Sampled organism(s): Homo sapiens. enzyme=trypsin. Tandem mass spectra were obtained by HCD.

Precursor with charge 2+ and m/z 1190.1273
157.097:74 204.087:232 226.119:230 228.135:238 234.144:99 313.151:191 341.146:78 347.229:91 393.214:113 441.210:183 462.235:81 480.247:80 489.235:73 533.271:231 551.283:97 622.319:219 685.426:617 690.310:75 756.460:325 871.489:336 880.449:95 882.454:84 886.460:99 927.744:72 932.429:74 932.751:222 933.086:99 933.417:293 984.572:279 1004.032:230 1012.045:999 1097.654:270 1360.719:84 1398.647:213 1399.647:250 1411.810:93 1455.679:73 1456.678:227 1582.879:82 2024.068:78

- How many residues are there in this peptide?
  Residue count: 22.

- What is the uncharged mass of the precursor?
  2378.240 Da = 2 × (m/z − 1.00728).

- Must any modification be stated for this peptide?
  Yes, it carries carbamylation on the N-terminus.

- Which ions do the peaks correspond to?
  157.10 (b1), 226.12 (internal PQ), 228.14 (b2), 234.14 (y2), 313.15 (internal PQS), 347.23 (y3), 441.21 (internal PQSQ), 685.43 (y6), 756.46 (y7), 871.49 (y8), 984.57 (y9), 1012.05 (y19²⁺), 1097.65 (y10), 1411.81 (y13), 1582.88 (y15)

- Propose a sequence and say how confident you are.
  (+43.01)-LAEPQSQGNSQVLLDAPIQLSK
How sure: 99%

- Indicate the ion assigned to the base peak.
  m/z 1012.045 is y19²⁺: the last 19 residues (PQSQGNSQVLLDAPIQLSK), charge 2+.

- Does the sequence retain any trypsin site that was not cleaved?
  The peptide contains none.